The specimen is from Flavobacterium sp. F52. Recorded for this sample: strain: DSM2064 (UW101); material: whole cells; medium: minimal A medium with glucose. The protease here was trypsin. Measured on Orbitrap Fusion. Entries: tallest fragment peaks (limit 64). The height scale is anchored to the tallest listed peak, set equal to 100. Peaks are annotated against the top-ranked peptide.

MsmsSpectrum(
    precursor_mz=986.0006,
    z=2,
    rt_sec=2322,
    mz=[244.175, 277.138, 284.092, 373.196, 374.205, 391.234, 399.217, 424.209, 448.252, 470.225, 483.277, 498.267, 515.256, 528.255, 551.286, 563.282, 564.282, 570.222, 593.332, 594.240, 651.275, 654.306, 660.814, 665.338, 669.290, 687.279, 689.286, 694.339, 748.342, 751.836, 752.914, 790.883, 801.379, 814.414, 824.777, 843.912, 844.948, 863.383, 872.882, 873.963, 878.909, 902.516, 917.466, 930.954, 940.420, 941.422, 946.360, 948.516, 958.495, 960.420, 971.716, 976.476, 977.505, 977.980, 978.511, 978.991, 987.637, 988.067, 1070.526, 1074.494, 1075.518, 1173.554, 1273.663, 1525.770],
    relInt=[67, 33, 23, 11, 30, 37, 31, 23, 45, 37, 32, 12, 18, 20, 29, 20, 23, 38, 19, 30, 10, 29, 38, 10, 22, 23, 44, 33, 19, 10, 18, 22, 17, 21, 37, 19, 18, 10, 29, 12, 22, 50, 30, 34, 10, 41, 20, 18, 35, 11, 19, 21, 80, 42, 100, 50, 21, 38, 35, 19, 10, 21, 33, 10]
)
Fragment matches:
y3 +FPK 391.23
y4 +G 448.25
y5 +D 563.28
y15++ 873.96
y16++ +S 917.47
b5 551.29
b8 +EEM 940.42
b14++ 790.88
y3-NH3 374.21
y11-H2O 1273.66
p-NH3++ 977.51
Matches:
1. HSLVNEEMKNIIDGFPK (85%)
Chemical formula: C87H139N23O27S
Matched intensity: 19%
Cleavages seen: 7 of 16
Observed mass: 1969.987 Da